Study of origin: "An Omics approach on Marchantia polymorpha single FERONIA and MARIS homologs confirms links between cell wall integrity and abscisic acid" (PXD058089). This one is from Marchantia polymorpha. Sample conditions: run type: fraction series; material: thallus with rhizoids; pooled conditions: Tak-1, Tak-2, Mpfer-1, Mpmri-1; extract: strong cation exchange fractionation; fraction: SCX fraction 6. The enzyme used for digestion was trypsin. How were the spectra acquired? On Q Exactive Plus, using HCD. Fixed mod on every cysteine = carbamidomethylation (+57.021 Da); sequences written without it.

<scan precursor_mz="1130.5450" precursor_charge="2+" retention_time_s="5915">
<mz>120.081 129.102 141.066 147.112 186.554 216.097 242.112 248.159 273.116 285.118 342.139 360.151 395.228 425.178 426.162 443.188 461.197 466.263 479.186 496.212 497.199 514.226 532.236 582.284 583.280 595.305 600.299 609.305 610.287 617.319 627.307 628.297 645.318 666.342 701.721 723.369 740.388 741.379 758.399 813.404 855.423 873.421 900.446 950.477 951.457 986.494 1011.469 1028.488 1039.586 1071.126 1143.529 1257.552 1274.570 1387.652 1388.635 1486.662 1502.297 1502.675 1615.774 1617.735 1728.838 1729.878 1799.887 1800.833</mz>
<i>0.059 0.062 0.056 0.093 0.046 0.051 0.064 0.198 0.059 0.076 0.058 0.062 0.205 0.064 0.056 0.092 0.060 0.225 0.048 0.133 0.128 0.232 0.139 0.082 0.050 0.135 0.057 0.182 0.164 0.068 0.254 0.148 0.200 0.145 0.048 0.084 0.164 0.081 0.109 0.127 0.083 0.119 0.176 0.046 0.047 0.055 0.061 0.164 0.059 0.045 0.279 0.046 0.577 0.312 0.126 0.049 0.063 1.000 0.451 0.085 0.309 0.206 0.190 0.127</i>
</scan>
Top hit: GTNSTALIDIMDQSFAEAFTK
Estimated confidence: 0.99
Molecular formula: C98H154N24O35S
Calculated mass: 2259.0729 Da
Mass error: +1.1 ppm
Cleavages seen: 18 of 20
Measured neutral mass: 2259.075 Da
Identified fragments: y13 (1502.675), y11 (1274.570), y14 (1615.774), y12 (1387.652), y15 (1728.838), y10 (1143.529), b7-H2O (627.307), b6-H2O (514.226), y4 (466.263), y3 (395.228), b7 (645.318), y2 (248.159), y16 (1799.887), y8 (900.446), y9 (1028.488), b8-H2O (740.388), b7-NH3 (628.297), y6 (666.342), b6 (532.236), y5 (595.305), y7 (813.404), b9 (873.421), b8 (758.399), y1 (147.112), b5-H2O (443.188), b9-H2O (855.423), b8-NH3 (741.379), a7 (617.319), b4 (360.151), y1-H2O (129.102), y9-NH3 (1011.469), b5 (461.197), b3 (273.116), F immonium (120.081), b4-H2O (342.139), b2-H2O (141.066), internal-TN (216.097), y11-NH3 (1257.552)